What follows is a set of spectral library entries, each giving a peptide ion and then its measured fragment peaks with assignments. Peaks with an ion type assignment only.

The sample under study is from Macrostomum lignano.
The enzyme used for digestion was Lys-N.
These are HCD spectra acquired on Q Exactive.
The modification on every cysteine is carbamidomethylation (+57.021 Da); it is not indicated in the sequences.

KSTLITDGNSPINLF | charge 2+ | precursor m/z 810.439
[
picco 120.081 int. 413 <imm(F)>;
picco 166.087 int. 279 <y1>;
picco 198.124 int. 93 <b2-H2O>;
picco 216.134 int. 106 <b2>;
picco 279.171 int. 349 <y2>;
picco 284.161 int. 130 <internal STL-H2O>;
picco 302.171 int. 101 <internal STL>;
picco 317.182 int. 75 <b3>;
picco 325.187 int. 999 <internal PIN>;
picco 393.214 int. 66 <y3>;
picco 402.271 int. 77 <a4>;
picco 412.219 int. 141 <internal NSPI>;
picco 412.256 int. 103 <b4-H2O>;
picco 415.256 int. 71 <internal STLI>;
picco 430.266 int. 226 <b4>;
picco 438.272 int. 240 <internal PINL>;
picco 500.259 int. 229 <b10-H2O 2+>;
picco 509.265 int. 181 <b10 2+>;
picco 515.356 int. 226 <a5>;
picco 525.341 int. 117 <b5-H2O>;
picco 543.351 int. 451 <b5>;
picco 548.786 int. 86 <b11-H2O 2+>;
picco 557.792 int. 111 <b11 2+>;
picco 586.324 int. 210 <y5-NH3>;
picco 603.352 int. 120 <y5>;
picco 644.398 int. 113 <b6>;
picco 727.897 int. 86 <b14 2+>;
picco 759.426 int. 206 <b7>;
picco 930.490 int. 166 <b9>;
picco 999.512 int. 322 <b10-H2O>;
picco 1017.523 int. 565 <b10>;
picco 1227.660 int. 183 <b12>;
picco 1341.701 int. 116 <b13>
]
Confidence: 0.99

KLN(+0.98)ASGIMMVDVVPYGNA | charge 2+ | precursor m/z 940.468
[
picco 104.053 int. 58 <imm(M)>;
picco 136.076 int. 171 <imm(Y)>;
picco 169.134 int. 27 <internal VP-CO>;
picco 172.072 int. 88 <internal GN>;
picco 187.072 int. 54 <y2-NH3>;
picco 197.129 int. 38 <internal VP>;
picco 204.098 int. 68 <y2>;
picco 215.103 int. 30 <internal VD>;
picco 233.129 int. 539 <internal PY-CO>;
picco 243.110 int. 28 <y3-H2O>;
picco 244.093 int. 69 <y3-NH3>;
picco 261.123 int. 424 <internal PY>;
picco 314.171 int. 28 <internal VDV>;
picco 318.145 int. 250 <internal PYG>;
picco 335.135 int. 52 <internal YGN>;
picco 346.143 int. 37 <internal MVD>;
picco 357.214 int. 30 <b3>;
picco 407.156 int. 55 <y4-NH3>;
picco 424.183 int. 85 <y4>;
picco 428.251 int. 22 <b4>;
picco 432.188 int. 212 <internal PYGN>;
picco 445.211 int. 38 <internal MVDV>;
picco 474.239 int. 22 <b9 2+>;
picco 477.184 int. 37 <internal MMVD>;
picco 504.209 int. 163 <y5-NH3>;
picco 515.284 int. 27 <b5>;
picco 521.236 int. 999 <y5>;
picco 572.307 int. 26 <b6>;
picco 620.305 int. 72 <y6>;
picco 657.396 int. 52 <a7>;
picco 685.389 int. 124 <b7>;
picco 816.430 int. 102 <b8>;
picco 947.470 int. 85 <b9>;
picco 1046.539 int. 81 <b10>;
picco 1161.566 int. 148 <b11>;
picco 1260.633 int. 117 <b12>;
picco 1341.687 int. 21 <b13-H2O>;
picco 1359.703 int. 137 <b13>
]
Confidence: 0.95

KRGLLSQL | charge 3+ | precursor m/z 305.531
[
picco 101.072 int. 242 <imm(Q)>;
picco 132.102 int. 999 <y1>;
picco 219.645 int. 121 <b4-NH3 2+>;
picco 228.159 int. 169 <b4 2+>;
picco 243.134 int. 350 <y2-NH3>;
picco 268.177 int. 134 <b2-NH3>;
picco 275.695 int. 150 <b5-H2O 2+>;
picco 284.700 int. 449 <b5 2+>;
picco 319.211 int. 447 <b6-H2O 2+>;
picco 319.704 int. 172 <b6-NH3 2+>;
picco 328.216 int. 543 <b6 2+>;
picco 383.732 int. 223 <b7-NH3 2+>;
picco 392.246 int. 158 <b7 2+>;
picco 427.314 int. 391 <a4>;
picco 438.282 int. 638 <b4-NH3>;
picco 455.309 int. 435 <b4>;
picco 540.398 int. 401 <a5>;
picco 551.367 int. 207 <b5-NH3>;
picco 568.393 int. 546 <b5>;
picco 637.416 int. 248 <b6-H2O>
]
Confidence: 0.99

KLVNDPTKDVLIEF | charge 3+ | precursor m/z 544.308
[
picco 102.056 int. 147 <imm(E)>;
picco 120.081 int. 999 <imm(F)>;
picco 166.087 int. 715 <y1>;
picco 171.113 int. 31 <internal PT-CO>;
picco 181.097 int. 27 <internal PT-H2O>;
picco 185.165 int. 51 <internal LV-CO>;
picco 187.108 int. 59 <internal DV-CO>;
picco 199.108 int. 30 <internal PT>;
picco 199.181 int. 75 <internal LI-CO>;
picco 213.160 int. 43 <internal LV>;
picco 215.103 int. 55 <internal DV>;
picco 215.140 int. 56 <internal IE-CO>;
picco 227.175 int. 35 <internal LI>;
picco 242.187 int. 40 <b2>;
picco 243.134 int. 55 <internal IE>;
picco 277.119 int. 377 <y2-H2O>;
picco 341.254 int. 55 <b3>;
picco 438.272 int. 39 <b4-NH3>;
picco 440.250 int. 59 <b8-NH3 2+>;
picco 442.231 int. 42 <internal LVND>;
picco 506.278 int. 124 <b9 2+>;
picco 555.812 int. 81 <b10 2+>;
picco 570.325 int. 172 <b5>;
picco 612.355 int. 50 <b11 2+>;
picco 654.382 int. 60 <internal PTKDVL>;
picco 768.423 int. 55 <b7>;
picco 896.523 int. 33 <b8>;
picco 1011.547 int. 50 <b9>
]
Confidence: 0.99

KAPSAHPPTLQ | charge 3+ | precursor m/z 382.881
[
picco 101.072 int. 120 <imm(Q)>;
picco 101.108 int. 30 <a1>;
picco 110.072 int. 197 <imm(H)>;
picco 130.050 int. 999 <y1-NH3>;
picco 147.077 int. 599 <y1>;
picco 182.129 int. 62 <b2-H2O>;
picco 183.113 int. 82 <b2-NH3>;
picco 200.140 int. 136 <b2>;
picco 243.134 int. 25 <y2-NH3>;
picco 256.129 int. 26 <internal APS>;
picco 260.161 int. 26 <y2>;
picco 278.150 int. 122 <internal PPT-H2O>;
picco 296.161 int. 152 <internal PPT>;
picco 345.192 int. 61 <b7 2+>;
picco 393.188 int. 292 <internal PSAH>;
picco 409.244 int. 77 <internal PPTL>;
picco 435.236 int. 87 <b9-H2O 2+>;
picco 444.241 int. 95 <b9 2+>;
picco 490.242 int. 56 <internal PSAHP>;
picco 564.327 int. 35 <a6>;
picco 574.312 int. 26 <b6-H2O>;
picco 575.294 int. 44 <b6-NH3>;
picco 592.321 int. 201 <b6>
]
Confidence: 0.99